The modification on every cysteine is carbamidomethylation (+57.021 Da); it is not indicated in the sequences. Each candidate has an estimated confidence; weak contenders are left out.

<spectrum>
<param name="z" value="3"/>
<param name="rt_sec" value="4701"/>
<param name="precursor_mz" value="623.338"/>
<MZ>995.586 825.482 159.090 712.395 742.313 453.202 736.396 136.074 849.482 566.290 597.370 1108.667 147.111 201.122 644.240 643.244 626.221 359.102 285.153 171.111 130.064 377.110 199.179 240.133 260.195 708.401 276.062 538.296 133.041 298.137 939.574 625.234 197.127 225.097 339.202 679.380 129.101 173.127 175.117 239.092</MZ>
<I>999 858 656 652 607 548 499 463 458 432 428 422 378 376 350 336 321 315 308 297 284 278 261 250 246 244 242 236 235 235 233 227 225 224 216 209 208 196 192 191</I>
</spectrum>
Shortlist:
1. QGVCDTVLGLLDSHLIK (confidence 0.99)
Theoretical neutral mass: 1866.9873 Da; Intensity explained: 46%; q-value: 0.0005; Protein match: 14-3-3 protein sigma (SFN, P31947); Location: 93-109; Protein's organism: Homo sapiens; Precursor neutral mass: 1866.992 Da; Peptide ends: one end was not made by the enzyme; Residues the ladder does not order: Q1-V3, C4-V7, G9-L10, S13-L15
Fragment ions: 129.10 y_1-18, 133.04 imm(C(cam)), 147.11 y_1, 260.20 y_2, 285.15 b_3, 359.10 CDT-18 internal, 377.11 CDT internal, 597.37 y_5, 643.24 b_6-18, 644.24 b_6-17, 712.40 y_6, 742.31 b_7-18, 825.48 y_7, 995.59 y_9, 1108.67 y_10

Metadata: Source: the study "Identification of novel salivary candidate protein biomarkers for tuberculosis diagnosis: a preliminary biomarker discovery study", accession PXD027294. Sample source (organism): Homo sapiens. Sample conditions: material: saliva. Peptides were produced with trypsin as the protease. Spectra were acquired by HCD fragmentation; the instrument was Q Exactive.